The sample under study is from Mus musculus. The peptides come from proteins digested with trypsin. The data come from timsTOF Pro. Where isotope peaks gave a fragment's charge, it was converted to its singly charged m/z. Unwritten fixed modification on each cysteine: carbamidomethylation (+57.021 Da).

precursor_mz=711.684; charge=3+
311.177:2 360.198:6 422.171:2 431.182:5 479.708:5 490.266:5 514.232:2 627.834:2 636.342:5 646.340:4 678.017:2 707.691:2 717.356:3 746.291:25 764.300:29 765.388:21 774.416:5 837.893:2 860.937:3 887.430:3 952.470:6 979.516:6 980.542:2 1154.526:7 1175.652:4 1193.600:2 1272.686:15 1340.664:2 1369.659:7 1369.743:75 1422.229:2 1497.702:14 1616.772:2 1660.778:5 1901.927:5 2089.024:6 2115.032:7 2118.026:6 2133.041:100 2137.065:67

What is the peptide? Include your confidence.
SHGYMSTPPPVK(hib)EYLQGR, probability 90%

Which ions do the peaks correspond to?
y(3) = 360.198; b(8)-H2O 2+ = 422.171; b(8) 2+ = 431.182; b(9) 2+ = 479.708; y(7) 2+ = 490.266; y(10)-H2O 2+ = 627.834; y(5) = 636.342; b(7)-H2O = 746.291; b(7) = 764.300; y(6) = 765.388; b(15) 2+ = 887.430; y(7) = 979.516; b(11) = 1154.526; y(9) = 1175.652; y(10) = 1272.686; y(11) = 1369.743; b(13) = 1497.702; b(14) = 1660.778; b(16) = 1901.927; precursor = 2133.041

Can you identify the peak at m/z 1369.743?
At m/z 1369.743: y(11), corresponding to the last 11 residues (PPPVKEYLQGR), charge 1+.

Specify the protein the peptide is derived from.
Protein FAM210A (Fam210a, Q8BGY7), residues 219 to 236.

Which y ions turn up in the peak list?
y3, y5, y6, y7, y9, y10 and y11.

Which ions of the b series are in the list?
b7, b8, b9, b11, b13, b14, b15 and b16.